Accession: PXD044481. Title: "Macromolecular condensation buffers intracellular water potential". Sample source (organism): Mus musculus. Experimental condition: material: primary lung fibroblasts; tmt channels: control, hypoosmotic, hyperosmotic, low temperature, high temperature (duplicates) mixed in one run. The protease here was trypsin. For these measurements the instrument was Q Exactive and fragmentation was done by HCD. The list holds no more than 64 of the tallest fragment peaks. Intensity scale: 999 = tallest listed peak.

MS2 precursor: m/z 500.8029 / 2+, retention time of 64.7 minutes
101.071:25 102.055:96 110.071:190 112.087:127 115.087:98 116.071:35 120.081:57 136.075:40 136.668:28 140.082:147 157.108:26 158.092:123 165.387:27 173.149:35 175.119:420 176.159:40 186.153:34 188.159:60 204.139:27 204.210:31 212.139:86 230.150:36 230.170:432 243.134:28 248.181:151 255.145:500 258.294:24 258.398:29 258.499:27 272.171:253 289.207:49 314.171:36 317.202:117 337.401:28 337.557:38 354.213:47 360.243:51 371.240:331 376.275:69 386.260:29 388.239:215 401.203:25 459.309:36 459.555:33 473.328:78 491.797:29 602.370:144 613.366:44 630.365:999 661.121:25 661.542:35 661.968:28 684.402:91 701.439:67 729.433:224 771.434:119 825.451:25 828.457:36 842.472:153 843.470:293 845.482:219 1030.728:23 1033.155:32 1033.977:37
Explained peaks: y_1 175.119, y_2 272.171, y_3 371.240, y_5 613.366, y_6 684.402, b_1 317.202, b_2 388.239, b_4 630.365, b_5 729.433, y_1-18 157.108, y_1-17 158.092, y_2-17 255.145, y_3-17 354.213, a_1 289.207, a_2 360.243, a_3 473.328, a_4 602.370, a_5 701.439, p-18^2+ 491.797, internal LE 243.134, internal ALE 314.171, imm E 102.055, imm R-17 112.087, whole tag 230.170
Top hit: (+229.16)-SALEVPR [95%]
Mods: a TMT 6/10/11-plex tag on the N-terminus
Elemental formula: C41[13C]4H78N11[15N]O13
Theoretical neutral mass: 999.5916 Da
Backbone bonds with an ion: 5 of 6
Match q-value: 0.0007
Observed mass: 999.591 Da